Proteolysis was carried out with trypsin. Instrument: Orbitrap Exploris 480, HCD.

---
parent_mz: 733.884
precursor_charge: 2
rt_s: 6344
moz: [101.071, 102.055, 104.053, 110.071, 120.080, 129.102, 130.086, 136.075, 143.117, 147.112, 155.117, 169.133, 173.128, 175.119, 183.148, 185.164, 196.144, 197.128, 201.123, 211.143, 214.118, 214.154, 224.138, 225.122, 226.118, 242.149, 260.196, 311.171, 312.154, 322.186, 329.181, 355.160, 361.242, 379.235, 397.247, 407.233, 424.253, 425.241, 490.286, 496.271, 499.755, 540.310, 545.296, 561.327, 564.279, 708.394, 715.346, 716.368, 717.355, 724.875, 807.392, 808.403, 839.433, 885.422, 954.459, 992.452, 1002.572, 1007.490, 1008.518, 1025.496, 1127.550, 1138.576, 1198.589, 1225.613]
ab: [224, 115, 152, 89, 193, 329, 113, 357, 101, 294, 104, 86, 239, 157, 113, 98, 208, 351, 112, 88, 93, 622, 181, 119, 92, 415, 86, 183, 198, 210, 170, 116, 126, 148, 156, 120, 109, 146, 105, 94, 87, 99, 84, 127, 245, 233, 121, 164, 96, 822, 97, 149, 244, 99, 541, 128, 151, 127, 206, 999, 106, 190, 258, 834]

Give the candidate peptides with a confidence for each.
QLSIADMFAETIK 0.99

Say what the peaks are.
y(9) at 1025.496; y(11) at 1225.613; parent-H2O++ at 724.875; a(2) at 214.154; y(8) at 954.459; b(2) at 242.149; y(1)-H2O at 129.102; y(1) at 147.112; y(7) at 839.433; int(LS-CO) at 173.128; y(6) at 708.394; a(1) at 101.071; b(3)-NH3 at 312.154; immonium F at 120.080; y(10) at 1138.576; b(3)-H2O at 311.171; b(2)-H2O at 224.138; b(3) at 329.181; immonium M at 104.053; b(4)-NH3 at 425.241; y(5) at 561.327; y(9)-H2O at 1007.490; y(3) at 361.242; b(2)-NH3 at 225.122; immonium E at 102.055; y(1)-NH3 at 130.086; int(LS) at 201.123; b(4)-H2O at 424.253; y(4) at 490.286; b(5)-NH3 at 496.271; y(2) at 260.196

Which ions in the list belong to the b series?
b2 and b3.